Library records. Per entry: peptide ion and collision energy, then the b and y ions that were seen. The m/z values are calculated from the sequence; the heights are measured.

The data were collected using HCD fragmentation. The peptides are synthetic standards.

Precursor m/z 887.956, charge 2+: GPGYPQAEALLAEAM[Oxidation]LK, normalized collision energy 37
147.113 <0.14> y1
155.081 <0.49> b2
212.103 <1.00> b3
260.197 <0.15> y2
375.166 <0.15> b4
407.232 <0.14> y3
472.219 <0.05> b5
478.269 <0.19> y4
600.278 <0.03> b6
607.312 <0.14> y5
671.315 <0.03> b7
678.349 <0.25> y6
700.876 <0.05> y13^2+
791.433 <0.19> y7
871.394 <0.03> b9
904.517 <0.10> y8
975.554 <0.11> y9
984.479 <0.05> b10
1097.563 <0.03> b11
1104.597 <0.08> y10
1175.634 <0.15> y11
1303.693 <0.03> y12
1400.745 <0.14> y13

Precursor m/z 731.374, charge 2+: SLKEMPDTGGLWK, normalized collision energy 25
147.113 <0.07> y1
201.123 <0.05> b2
329.218 <0.12> b3
333.192 <0.09> y2
458.261 <0.35> b4
503.298 <0.03> y4
560.319 <0.04> y5
589.301 <0.51> b5
631.316 <0.88> y11^2+
658.321 <0.02> b12^2+
661.367 <0.18> y6
686.354 <0.01> b6
687.858 <0.04> y12^2+
776.394 <0.04> y7
801.381 <0.09> b7
873.446 <1.00> y8
902.429 <0.02> b8
1004.487 <0.46> y9
1129.556 <0.06> b11
1133.530 <0.51> y10
1261.625 <0.08> y11
1315.635 <0.06> b12

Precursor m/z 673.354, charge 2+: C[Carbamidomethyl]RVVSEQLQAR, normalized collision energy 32
175.119 <1.00> y1
615.357 <1.00> y5
731.350 <0.50> b6
831.432 <1.00> y7
859.409 <0.50> b7
930.500 <1.00> y8
1029.569 <1.00> y9

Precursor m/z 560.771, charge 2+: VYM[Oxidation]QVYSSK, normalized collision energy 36
147.113 <0.27> y1
234.145 <0.31> y2
263.139 <0.29> b2
321.177 <0.53> y3
410.174 <0.10> b3
429.705 <0.04> y7^2+
484.240 <1.00> y4
511.237 <0.08> y8^2+
538.233 <0.16> b4
583.309 <0.41> y5
637.301 <0.04> b5
711.367 <0.41> y6
858.403 <0.55> y7
1021.466 <0.10> y8

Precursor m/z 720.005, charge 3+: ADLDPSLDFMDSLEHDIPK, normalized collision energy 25
187.071 <0.10> b2
244.166 <0.08> y2
300.155 <0.06> b3
357.250 <0.01> y3
415.182 <0.16> b4
609.336 <0.01> y5
723.832 <0.02> y12^2+
780.374 <0.03> y13^2+
823.890 <0.05> y14^2+
872.417 <1.00> y15^2+
929.930 <0.29> y16^2+
938.494 <0.02> y8
986.472 <0.12> y17^2+
1043.985 <0.03> y18^2+
1053.521 <0.02> y9
1184.562 <0.01> y10
1446.657 <0.01> y12

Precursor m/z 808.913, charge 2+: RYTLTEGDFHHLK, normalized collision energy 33
147.113 <0.05> y1
260.197 <0.13> y2
320.172 <0.02> b2
397.256 <0.44> y3
421.219 <0.02> b3
534.303 <0.08> b4
610.788 <0.41> b10^2+
635.351 <0.03> b5
679.318 <0.69> b11^2+
681.383 <0.19> y5
735.860 <0.38> b12^2+
764.394 <0.09> b6
821.415 <0.03> b7
853.432 <0.04> y7
936.442 <0.70> b8
982.474 <0.02> y8
1083.510 <0.44> b9
1220.569 <1.00> b10
1357.628 <0.06> b11

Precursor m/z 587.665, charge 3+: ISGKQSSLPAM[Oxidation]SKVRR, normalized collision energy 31
175.119 <0.12> y1
201.123 <0.08> b2
386.240 <0.07> b4
480.774 <0.11> y8^2+
514.298 <0.12> b5
537.316 <0.05> y9^2+
580.832 <0.19> y10^2+
601.330 <0.03> b6
624.348 <0.74> y11^2+
688.377 <1.00> y12^2+
752.425 <0.06> y13^2+
780.936 <0.34> y14^2+
792.451 <0.16> y6
793.938 <0.04> b15^2+
801.446 <0.02> b8
824.452 <0.36> y15^2+
960.541 <0.01> y8

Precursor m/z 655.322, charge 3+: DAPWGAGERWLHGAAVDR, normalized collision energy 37
175.119 <0.42> y1
187.071 <0.05> b2
290.146 <0.03> y2
363.188 <0.07> y7^2+
389.214 <0.02> y3
460.251 <0.04> y4
531.289 <0.04> y5
588.310 <0.29> y6
590.820 <0.08> y10^2+
655.342 <0.04> y11^2+
683.852 <0.13> y12^2+
719.371 <0.11> y13^2+
725.369 <0.15> y7
747.882 <1.00> y14^2+
838.453 <0.06> y8
840.921 <0.68> y15^2+
889.448 <0.16> y16^2+
940.427 <0.02> b9
1024.532 <0.07> y9

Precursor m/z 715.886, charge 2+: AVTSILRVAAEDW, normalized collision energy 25
171.113 <0.25> b2
205.097 <0.52> y1
272.160 <0.12> b3
320.124 <1.00> y2
359.193 <0.05> b4
420.769 <0.01> b8^2+
449.167 <0.11> y3
456.287 <0.02> b9^2+
472.277 <0.05> b5
491.806 <0.02> b10^2+
520.204 <0.24> y4
556.327 <0.02> b11^2+
585.361 <0.02> b6
591.241 <0.06> y5
613.841 <0.02> b12^2+
630.833 <0.04> y11^2+
690.309 <0.04> y6
741.462 <0.14> b7
840.530 <0.11> b8
846.410 <0.12> y7
911.567 <0.43> b9
959.495 <0.24> y8
982.604 <0.19> b10
1072.579 <0.06> y9
1111.647 <0.29> b11
1159.611 <0.09> y10
1226.674 <0.26> b12
1260.658 <0.17> y11

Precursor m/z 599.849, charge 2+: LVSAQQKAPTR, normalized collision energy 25
175.119 <0.04> y1
213.160 <0.20> b2
300.192 <0.05> b3
371.229 <0.02> b4
373.219 <0.30> y3
414.738 <0.03> y7^2+
444.257 <0.32> y4
450.257 <0.12> y8^2+
493.773 <1.00> y9^2+
499.287 <0.06> b5
543.307 <0.19> y10^2+
572.352 <0.15> y5
627.346 <0.08> b6
700.410 <0.19> y6
755.441 <0.09> b7
826.478 <0.18> b8
828.469 <0.15> y7
899.506 <0.08> y8
986.538 <0.38> y9
1024.579 <0.03> b10

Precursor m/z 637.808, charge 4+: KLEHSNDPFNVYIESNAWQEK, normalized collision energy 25
147.113 <0.03> y1
276.155 <0.03> y2
394.856 <0.02> b10^3+
404.214 <0.06> y3
412.698 <0.04> b7^2+
427.879 <0.03> b11^3+
431.706 <0.02> y7^2+
461.225 <0.02> b8^2+
482.233 <0.03> b12^3+
496.228 <0.01> y8^2+
519.928 <0.02> b13^3+
534.759 <0.07> b9^2+
552.770 <0.04> y9^2+
562.942 <0.01> b14^3+
590.293 <0.16> y4
591.781 <0.48> b10^2+
634.301 <0.02> y10^2+
641.315 <1.00> b11^2+
653.646 <0.02> b17^3+
661.330 <0.11> y5
709.363 <0.05> b6
722.846 <0.47> b12^2+
775.373 <0.11> y6
779.388 <0.12> b13^2+
824.390 <0.04> b7
843.910 <0.07> b14^2+
862.405 <0.22> y7
887.426 <0.02> b15^2+
944.447 <0.02> b16^2+
979.966 <0.04> b17^2+
991.448 <0.26> y8
1068.511 <0.02> b9
1104.532 <0.14> y9
1182.554 <0.01> b10
1267.595 <0.02> y10
1281.622 <0.02> b11

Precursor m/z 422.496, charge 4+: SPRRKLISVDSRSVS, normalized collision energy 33
106.050 <0.79> y1
185.092 <0.01> b2
205.118 <0.01> y2
249.151 <0.02> b4^2+
313.198 <0.08> b5^2+
313.535 <0.03> b8^3+
369.740 <0.05> b6^2+
384.900 <0.03> b10^3+
426.282 <0.13> b7^2+
448.251 <0.08> y4
465.944 <1.00> b12^3+
469.798 <0.50> b8^2+
494.955 <0.79> b13^3+
527.978 <0.15> b14^3+
535.283 <0.50> y5
576.846 <0.61> b10^2+
620.362 <0.03> b11^2+
650.310 <0.59> y6
749.379 <0.02> y7